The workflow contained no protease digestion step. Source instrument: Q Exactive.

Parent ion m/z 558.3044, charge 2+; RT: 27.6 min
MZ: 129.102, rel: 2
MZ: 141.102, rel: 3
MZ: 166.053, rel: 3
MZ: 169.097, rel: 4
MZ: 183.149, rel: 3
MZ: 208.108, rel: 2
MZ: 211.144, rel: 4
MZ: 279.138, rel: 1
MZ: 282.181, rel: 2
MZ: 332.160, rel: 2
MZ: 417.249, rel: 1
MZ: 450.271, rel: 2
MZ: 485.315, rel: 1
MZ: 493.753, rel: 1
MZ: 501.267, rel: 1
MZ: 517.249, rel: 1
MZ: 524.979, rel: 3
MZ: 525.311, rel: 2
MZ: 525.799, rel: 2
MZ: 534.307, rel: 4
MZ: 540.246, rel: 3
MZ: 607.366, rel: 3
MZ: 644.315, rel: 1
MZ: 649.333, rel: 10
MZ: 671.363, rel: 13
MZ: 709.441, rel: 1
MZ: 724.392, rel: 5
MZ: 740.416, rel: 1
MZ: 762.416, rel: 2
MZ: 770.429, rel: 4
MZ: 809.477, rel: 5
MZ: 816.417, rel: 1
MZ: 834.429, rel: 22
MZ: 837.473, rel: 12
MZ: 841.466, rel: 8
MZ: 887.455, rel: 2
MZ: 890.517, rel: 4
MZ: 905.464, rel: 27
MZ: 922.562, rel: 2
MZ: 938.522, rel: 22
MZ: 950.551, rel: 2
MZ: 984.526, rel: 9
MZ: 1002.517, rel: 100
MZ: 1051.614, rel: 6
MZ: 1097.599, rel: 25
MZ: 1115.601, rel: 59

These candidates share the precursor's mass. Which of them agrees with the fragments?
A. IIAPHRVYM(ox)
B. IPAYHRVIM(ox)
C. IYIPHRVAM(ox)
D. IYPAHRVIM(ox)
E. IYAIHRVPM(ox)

Selected: B, IPAYHRVIM(ox). Matched b and y ions stand at 3 for A, 11 for B, 3 for C, 7 for D and 3 for E.

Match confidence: 99%
Peaks accounted for: 166.053 is y1, 279.138 is y2, 534.307 is y4, 671.363 is y5, 834.429 is y6, 905.464 is y7, 1002.517 is y8, 211.144 is b2, 282.181 is b3, 837.473 is b7, 950.551 is b8, 607.366 is y5-CH4SO, 770.429 is y6-CH4SO, 841.466 is y7-CH4SO, 938.522 is y8-CH4SO, 183.149 is a2, 809.477 is a7, 922.562 is a8, 1115.601 is prec, 141.102 is internal-PA-CO, 169.097 is internal-PA, 332.160 is internal-PAY, 724.392 is internal-PAYHRV